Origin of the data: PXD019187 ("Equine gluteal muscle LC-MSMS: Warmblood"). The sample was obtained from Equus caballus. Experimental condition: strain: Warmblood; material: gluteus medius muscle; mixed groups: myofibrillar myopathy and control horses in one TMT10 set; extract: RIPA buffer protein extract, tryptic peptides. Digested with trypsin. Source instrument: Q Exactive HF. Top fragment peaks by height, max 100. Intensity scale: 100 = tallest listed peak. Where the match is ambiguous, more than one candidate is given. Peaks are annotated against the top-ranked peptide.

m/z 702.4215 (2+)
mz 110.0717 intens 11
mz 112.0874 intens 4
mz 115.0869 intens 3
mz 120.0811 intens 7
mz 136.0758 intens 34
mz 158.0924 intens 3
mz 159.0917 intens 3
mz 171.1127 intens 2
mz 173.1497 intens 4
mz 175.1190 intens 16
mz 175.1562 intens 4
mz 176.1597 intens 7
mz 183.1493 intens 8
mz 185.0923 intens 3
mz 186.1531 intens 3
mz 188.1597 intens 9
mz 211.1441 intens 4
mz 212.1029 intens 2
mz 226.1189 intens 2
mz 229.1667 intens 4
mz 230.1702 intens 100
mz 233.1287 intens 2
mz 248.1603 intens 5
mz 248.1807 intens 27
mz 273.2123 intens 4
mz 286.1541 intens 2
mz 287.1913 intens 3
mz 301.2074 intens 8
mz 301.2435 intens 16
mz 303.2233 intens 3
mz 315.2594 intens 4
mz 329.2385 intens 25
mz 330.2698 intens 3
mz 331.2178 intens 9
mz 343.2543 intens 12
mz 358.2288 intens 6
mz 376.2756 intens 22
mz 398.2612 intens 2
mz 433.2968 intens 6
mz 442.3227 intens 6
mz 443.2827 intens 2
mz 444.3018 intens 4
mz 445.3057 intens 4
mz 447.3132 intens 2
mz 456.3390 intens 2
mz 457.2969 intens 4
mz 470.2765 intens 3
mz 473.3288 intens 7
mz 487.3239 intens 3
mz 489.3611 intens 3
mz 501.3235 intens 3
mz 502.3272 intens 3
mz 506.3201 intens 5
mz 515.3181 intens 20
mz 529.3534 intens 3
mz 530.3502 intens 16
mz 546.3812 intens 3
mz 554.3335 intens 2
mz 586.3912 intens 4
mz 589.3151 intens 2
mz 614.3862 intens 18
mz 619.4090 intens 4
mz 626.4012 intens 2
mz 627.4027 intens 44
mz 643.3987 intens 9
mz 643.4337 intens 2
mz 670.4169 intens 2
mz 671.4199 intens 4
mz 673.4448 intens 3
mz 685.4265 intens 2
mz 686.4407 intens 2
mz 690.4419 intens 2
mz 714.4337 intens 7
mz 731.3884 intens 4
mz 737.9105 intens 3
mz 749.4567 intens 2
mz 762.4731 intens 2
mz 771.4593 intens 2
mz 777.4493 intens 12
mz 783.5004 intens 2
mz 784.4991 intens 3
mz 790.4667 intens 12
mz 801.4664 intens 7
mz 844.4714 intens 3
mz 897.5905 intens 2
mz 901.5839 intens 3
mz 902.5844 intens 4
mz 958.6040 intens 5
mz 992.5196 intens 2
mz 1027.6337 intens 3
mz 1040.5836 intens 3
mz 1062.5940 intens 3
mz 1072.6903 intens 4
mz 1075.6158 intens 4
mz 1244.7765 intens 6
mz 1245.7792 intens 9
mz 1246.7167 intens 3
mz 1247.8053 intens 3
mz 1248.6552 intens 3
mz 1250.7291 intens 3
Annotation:
m/z 376.28: y(1) +K(+229.16)
m/z 433.30: y(2) +G
m/z 530.35: y(3) +P
m/z 627.40: y(4) +P
m/z 790.47: y(5) +Y
m/z 1075.62: y(7) +WV
m/z 329.24: b(1) +(+229.16)-V
m/z 515.32: b(2) +W
m/z 614.39: b(3) +V
m/z 777.45: b(4) +Y
m/z 301.24: a(1)
m/z 487.32: a(2)
m/z 586.39: a(3)
m/z 749.46: a(4)
m/z 136.08: Imm-Y
m/z 159.09: Imm-W
m/z 230.17: whole tag
Possible peptides:
1. (+229.16)-VWVYPPGK(+229.16) - 99%
Mods: a TMT 6/10/11-plex tag on the N-terminus and a TMT 6/10/11-plex tag on K8
Calculated mass: 1402.8379 Da
Mass error: -6.7 ppm